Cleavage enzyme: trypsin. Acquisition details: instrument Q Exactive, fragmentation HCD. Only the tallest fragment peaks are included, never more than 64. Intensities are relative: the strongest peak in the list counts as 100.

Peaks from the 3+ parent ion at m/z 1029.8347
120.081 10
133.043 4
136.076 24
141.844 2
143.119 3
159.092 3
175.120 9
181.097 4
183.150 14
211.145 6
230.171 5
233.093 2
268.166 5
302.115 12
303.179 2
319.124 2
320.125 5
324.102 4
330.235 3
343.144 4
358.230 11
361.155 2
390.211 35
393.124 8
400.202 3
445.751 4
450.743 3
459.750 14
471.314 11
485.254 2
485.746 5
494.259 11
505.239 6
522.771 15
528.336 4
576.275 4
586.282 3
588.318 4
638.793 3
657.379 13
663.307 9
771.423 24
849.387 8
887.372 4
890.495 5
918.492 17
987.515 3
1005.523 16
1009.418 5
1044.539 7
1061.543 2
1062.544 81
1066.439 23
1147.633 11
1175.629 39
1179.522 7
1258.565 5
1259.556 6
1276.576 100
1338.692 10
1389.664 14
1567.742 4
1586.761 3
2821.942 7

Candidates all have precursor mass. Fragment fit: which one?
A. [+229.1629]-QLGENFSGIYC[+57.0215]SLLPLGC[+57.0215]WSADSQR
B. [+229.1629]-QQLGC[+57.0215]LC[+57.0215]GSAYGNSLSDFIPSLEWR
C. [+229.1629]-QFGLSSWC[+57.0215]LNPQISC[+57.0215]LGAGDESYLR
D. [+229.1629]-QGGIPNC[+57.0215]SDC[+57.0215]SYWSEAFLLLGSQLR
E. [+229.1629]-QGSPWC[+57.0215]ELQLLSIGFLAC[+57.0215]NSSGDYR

(A)

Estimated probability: 0.99
Peak assignments: 175.120 y1 | 303.179 y2 | 390.211 y3 | 505.239 y4 | 576.275 y5 | 663.307 y6 | 849.387 y7 | 1009.418 y8 | 1066.439 y9 | 1179.522 y10 | 1276.576 y11 | 638.793 y11^2+ | 1389.664 y12 | 358.230 b1 | 471.314 b2 | 528.336 b3 | 657.379 b4 | 771.423 b5 | 918.492 b6 | 1005.523 b7 | 1062.544 b8 | 1175.629 b9 | 1338.692 b10 | 1258.565 y11-H2O | 1259.556 y11-NH3 | 987.515 b7-H2O | 1044.539 b8-H2O | 1567.742 b12-H2O | 330.235 a1 | 890.495 a6 | 1147.633 a9 | 183.150 int. LP-CO | 211.145 int. LP | 268.166 int. PLG | 324.102 int. YC[+57.0215] | 343.144 int. C[+57.0215]SL-H2O | 361.155 int. C[+57.0215]SL | 120.081 imm F | 133.043 imm C(cam) | 136.076 imm Y | 159.092 imm W | 230.171 cleaved tag